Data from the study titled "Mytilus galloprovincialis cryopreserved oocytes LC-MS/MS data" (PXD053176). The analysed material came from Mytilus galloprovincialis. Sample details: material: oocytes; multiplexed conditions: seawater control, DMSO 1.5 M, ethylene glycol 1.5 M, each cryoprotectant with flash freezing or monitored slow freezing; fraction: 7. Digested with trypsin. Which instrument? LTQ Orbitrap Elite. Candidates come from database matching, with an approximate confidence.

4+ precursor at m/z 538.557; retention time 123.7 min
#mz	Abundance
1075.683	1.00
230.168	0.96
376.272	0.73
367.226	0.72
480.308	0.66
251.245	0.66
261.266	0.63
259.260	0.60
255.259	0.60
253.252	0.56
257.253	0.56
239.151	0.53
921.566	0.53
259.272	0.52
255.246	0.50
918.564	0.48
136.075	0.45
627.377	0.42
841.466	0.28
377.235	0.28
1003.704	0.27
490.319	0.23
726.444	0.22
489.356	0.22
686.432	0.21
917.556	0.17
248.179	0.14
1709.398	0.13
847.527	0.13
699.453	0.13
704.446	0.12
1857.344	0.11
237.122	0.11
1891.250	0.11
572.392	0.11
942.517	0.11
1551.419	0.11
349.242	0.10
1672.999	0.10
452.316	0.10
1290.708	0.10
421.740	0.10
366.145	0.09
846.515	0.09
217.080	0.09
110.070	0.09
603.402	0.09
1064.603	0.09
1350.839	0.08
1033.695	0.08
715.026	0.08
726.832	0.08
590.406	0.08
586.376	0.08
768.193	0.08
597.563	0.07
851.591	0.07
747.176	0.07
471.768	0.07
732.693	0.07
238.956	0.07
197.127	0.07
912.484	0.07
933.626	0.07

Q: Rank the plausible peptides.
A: [+229.1629]-HIFVDTQLTYNTIK[+229.1629]
Confidence: confident
Lower-ranked matches: none

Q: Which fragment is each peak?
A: 110.070: imm H, 136.075: imm Y, 230.168: cleaved tag, 367.226: b1, 376.272: y1, 452.316: a2, 480.308: b2, 489.356: y2, 572.392: y3-18, 590.406: y3, 627.377: b3, 686.432: y4-18, 704.446: y4, 726.444: b4, 841.466: b5, 942.517: b6, 1064.603: y7-17

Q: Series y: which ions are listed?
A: y1, y2, y3 and y4.